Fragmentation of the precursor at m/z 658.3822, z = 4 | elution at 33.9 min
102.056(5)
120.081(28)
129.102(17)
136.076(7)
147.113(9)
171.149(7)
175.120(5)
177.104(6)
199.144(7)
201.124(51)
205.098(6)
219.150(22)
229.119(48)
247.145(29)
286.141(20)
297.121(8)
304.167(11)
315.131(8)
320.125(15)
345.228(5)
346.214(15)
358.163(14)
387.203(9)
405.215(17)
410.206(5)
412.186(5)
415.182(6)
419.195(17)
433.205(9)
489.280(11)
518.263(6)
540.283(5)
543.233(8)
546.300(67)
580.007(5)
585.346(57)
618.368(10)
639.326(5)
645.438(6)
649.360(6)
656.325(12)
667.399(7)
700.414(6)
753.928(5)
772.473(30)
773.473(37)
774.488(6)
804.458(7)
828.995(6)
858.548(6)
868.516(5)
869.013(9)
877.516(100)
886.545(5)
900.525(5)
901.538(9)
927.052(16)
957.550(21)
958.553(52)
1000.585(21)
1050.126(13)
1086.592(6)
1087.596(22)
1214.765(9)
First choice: IDGFVVFVPNAEKGSVINVKVTAVK
Reliability: confident
Modified residues: none | Molecular formula: C122H200N30O34 | Explained intensity: 63% | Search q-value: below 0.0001 | From protein: TRAM domain-containing protein (MMP0076, Q6M142) | Protein's organism: Methanococcus maripaludis | Order not fixed by the main ion series: I1-D2, N10-K13, G14-I17, N18-V19, K20-V24
Ions assigned: 102.06 (imm E), 120.08 (imm F), 129.10 (y1-H2O), 147.11 (y1), 171.15 (int VV-CO), 177.10 (int GF-CO), 199.14 (int VV), 201.12 (a2), 205.10 (int GF), 219.15 (int FV-CO), 229.12 (b2), 247.15 (int FV), 286.14 (b3), 297.12 (int NAE-H2O), 304.17 (int GFV), 315.13 (int NAE), 320.13 (int DGF), 346.21 (int FVV), 405.22 (a4), 412.19 (int PNAE), 419.20 (int DGFV), 433.21 (b4), 540.28 (int PNAEK), 585.35 (y17^3+), 618.37 (y18^3+), 645.44 (y6), 667.40 (y19^3+), 700.41 (y20^3+), 829.00 (y16^2+), 858.55 (y8), 868.52 (y17-H2O^2+), 869.01 (y17-NH3^2+), 877.52 (y17^2+), 927.05 (y18^2+), 1000.59 (y19^2+), 1050.13 (y20^2+), 1214.77 (y12)
Likely interfering peptide: DLEGQLLGGSGLR, 2+, precursor 657.86. Ions: 175.12 (y1), 345.23 (y3), 358.16 (b3), 415.18 (b4), 489.28 (y5), 546.30 (y6), 656.33 (b6), 772.47 (y8), 900.53 (y9), 957.55 (y10), 1086.59 (y11)

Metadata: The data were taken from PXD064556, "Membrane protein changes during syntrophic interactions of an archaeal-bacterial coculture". Species listed for the study: Nitratidesulfovibrio vulgaris str. Hildenborough and Methanococcus maripaludis S2. The sample: treatment: monoculture; material: whole cells; medium: CCMA medium, anaerobic, 37 °C; time: stationary phase. Proteolytic enzyme: trypsin. Mass spectrometer Orbitrap Exploris 480, fragmentation HCD.